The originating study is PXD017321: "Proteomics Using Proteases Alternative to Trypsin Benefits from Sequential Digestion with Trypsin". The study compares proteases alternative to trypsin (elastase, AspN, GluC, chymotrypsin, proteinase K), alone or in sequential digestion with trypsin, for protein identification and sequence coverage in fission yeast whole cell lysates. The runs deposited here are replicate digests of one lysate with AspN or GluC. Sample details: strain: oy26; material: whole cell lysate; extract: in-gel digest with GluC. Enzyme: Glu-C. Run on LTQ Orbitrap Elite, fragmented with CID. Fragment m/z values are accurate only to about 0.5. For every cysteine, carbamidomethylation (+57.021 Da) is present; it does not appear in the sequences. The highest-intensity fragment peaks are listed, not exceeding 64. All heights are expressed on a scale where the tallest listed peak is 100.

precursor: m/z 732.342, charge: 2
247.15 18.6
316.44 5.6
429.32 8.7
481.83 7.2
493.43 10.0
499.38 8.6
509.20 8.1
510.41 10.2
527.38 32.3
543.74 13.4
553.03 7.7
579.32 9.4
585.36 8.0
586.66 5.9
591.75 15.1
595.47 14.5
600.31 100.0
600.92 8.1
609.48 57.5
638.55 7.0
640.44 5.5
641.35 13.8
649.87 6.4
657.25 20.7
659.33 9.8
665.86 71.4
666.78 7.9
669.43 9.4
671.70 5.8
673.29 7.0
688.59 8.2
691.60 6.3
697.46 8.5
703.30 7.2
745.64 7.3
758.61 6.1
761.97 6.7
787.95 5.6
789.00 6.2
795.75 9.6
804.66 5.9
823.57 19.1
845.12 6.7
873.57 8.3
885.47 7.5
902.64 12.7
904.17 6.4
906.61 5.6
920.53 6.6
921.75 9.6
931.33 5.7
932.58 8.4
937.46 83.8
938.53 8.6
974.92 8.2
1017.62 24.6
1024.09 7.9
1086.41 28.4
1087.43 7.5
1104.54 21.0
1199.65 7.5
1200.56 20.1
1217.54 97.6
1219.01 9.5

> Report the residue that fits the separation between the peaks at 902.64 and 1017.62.
The difference is 114.98, which corresponds to aspartate (D), residue mass 115.03.

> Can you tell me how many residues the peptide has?
Its length is 13 residues.

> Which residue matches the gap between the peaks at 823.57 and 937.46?
The difference is 113.89, which corresponds to asparagine (N), residue mass 114.04.

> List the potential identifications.
NQQGVNNFDSILD 99%

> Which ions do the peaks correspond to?
247.15 (y2), 429.32 (y4-H2O), 499.38 (a5), 509.20 (b5-H2O), 510.41 (b5-NH3), 527.38 (b5), 641.35 (b6), 823.57 (y7), 885.47 (b8-NH3), 902.64 (b8), 920.53 (y8-NH3), 937.46 (y8), 938.53 (y8 M+1), 1017.62 (b9), 1086.41 (b10-H2O), 1104.54 (b10), 1199.65 (b11-H2O), 1200.56 (b11-NH3), 1217.54 (b11)